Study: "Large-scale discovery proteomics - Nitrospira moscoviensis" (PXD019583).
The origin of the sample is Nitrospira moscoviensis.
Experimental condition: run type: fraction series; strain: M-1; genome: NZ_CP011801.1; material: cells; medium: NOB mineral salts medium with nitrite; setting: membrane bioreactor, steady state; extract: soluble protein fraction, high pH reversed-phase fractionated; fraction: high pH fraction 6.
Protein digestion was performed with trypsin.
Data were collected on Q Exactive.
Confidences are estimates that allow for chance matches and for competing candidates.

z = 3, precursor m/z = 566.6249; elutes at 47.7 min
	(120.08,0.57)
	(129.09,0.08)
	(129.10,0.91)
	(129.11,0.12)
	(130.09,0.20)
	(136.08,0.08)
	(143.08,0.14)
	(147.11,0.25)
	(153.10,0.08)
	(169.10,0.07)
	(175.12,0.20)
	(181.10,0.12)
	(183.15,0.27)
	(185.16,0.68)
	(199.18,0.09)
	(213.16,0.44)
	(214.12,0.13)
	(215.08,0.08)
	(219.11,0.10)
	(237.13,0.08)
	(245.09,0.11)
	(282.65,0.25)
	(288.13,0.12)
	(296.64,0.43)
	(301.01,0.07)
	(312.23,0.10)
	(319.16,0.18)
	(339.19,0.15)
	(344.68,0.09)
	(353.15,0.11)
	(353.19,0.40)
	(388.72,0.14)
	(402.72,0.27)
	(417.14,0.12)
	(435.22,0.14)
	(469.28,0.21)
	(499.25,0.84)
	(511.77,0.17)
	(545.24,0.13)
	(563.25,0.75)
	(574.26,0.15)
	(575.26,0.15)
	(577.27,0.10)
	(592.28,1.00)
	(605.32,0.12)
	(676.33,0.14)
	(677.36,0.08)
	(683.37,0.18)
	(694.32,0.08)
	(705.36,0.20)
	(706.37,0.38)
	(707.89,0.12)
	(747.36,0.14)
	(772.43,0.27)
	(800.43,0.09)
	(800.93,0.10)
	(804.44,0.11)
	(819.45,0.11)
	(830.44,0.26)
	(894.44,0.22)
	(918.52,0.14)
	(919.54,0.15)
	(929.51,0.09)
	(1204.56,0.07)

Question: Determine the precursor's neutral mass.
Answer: Computed: 1696.853 Da. Method: (m/z − 1.00728) × 3.

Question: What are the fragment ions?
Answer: {"y1": 147.11, "y3": 319.16, "y5": 563.25, "y6": 676.33, "y7": 747.36, "y8": 894.44, "b6": 592.28, "b6 2+": 296.64, "b7": 705.36, "b7 2+": 353.19, "b8": 804.44, "b8 2+": 402.72, "b10 2+": 511.77, "y1-H2O": 129.10, "y1-NH3": 130.09, "y5-CH4SO": 499.25, "y5-H2O": 545.24, "y7-CH4SO": 683.37, "y8-CH4SO": 830.44, "y9-CH4SO": 929.51, "b2-NH3": 169.10, "b5-H2O 2+": 219.11, "b6-H2O": 574.26, "b6-NH3": 575.26, "b6-NH3 2+": 288.13, "b7-NH3 2+": 344.68, "int PM[+15.9949]": 245.09, "int PM[+15.9949]GD": 417.14, "immonium F": 120.08}

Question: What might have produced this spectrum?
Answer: KGPDGHLVFALPM[+15.9949]GDK
Confidence: 99%
Competing matches: nothing close
Looks chimeric with: LVVITGLSGSGK, charge 2, m/z 565.84; its peaks: b2 213.16, b3 312.23, y5 435.22, y7 605.32, y8 706.37, y10 918.52